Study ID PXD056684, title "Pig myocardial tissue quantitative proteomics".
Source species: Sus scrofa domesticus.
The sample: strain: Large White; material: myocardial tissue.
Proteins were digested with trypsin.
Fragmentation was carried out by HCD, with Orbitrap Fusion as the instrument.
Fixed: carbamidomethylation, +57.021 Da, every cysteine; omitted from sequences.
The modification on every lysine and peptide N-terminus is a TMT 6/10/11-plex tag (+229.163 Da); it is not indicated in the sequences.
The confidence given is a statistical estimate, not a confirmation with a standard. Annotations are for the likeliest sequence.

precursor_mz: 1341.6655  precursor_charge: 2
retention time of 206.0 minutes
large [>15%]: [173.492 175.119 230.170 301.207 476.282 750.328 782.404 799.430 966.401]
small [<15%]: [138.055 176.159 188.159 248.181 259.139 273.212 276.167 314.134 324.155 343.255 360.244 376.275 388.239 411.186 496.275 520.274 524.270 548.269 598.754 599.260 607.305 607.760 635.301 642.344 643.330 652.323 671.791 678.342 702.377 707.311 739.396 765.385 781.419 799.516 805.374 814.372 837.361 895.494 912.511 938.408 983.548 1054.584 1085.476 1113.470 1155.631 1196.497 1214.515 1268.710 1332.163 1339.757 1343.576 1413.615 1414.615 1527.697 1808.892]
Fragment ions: 175.119 = y(1)+, 230.170 = whole tag, 259.139 = y(2)-NH3+, 273.212 = a(1)+, 276.167 = y(2)+, 301.207 = b(1)+, 314.134 = PES internal, 324.155 = PPE internal, 360.244 = a(2)+, 388.239 = b(2)+, 411.186 = PPES internal, 476.282 = y(4)+, 520.274 = a(3)+, 524.270 = PPESL internal, 548.269 = b(3)+, 607.305 = a(4)+, 635.301 = b(4)+, 702.377 = y(6)+, 750.328 = b(5)+, 781.419 = y(7)-H2O+, 782.404 = y(7)-NH3+, 799.430 = y(7)+, 837.361 = b(6)+, 895.494 = y(8)-NH3+, 912.511 = y(8)+, 938.408 = a(7)+, 966.401 = b(7)+, 983.548 = y(9)+, 1054.584 = y(10)+, 1085.476 = a(8)+, 1113.470 = b(8)+, 1155.631 = y(11)+, 1196.497 = b(9)-H2O+, 1214.515 = b(9)+, 1268.710 = y(12)+, 1332.163 = precursor-H2O++, 1339.757 = y(13)+, 1413.615 = b(11)+, 1414.615 = b(11)+ M+1
Possible sequences:
#1 ASCSDSEFTQALTAALPPESLTR at M+1	highly likely, 90%
Calculated mass: 2680.3217 Da | Cleavages seen: 20 of 22 | Precursor neutral mass: 2681.316 Da (M+1 peak) | Order taken from the database: P18-E19, S20-L21